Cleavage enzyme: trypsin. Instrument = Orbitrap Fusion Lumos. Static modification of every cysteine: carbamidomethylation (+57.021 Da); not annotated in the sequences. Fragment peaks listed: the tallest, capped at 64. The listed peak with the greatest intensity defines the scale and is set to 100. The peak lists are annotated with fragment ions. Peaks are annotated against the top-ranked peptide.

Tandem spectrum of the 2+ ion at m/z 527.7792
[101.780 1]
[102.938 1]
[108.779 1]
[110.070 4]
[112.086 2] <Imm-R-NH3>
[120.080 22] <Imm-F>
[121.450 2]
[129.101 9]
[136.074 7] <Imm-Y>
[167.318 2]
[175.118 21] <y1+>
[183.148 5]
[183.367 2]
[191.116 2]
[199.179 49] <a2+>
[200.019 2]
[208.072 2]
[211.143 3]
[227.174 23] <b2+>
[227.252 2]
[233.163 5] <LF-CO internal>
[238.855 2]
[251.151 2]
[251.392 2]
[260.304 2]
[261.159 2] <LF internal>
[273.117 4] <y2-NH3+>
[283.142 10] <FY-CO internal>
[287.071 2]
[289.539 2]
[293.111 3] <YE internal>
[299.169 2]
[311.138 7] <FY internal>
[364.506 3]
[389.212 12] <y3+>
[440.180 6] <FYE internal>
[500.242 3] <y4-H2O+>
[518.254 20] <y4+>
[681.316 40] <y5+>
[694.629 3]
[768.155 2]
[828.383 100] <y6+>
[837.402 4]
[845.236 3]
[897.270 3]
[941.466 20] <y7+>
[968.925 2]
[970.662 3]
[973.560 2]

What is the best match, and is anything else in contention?
* ILFYEVDR (very high)

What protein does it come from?
Tetratricopeptide repeat protein (Fjoh_4866, A5FA96), residues 122 to 129.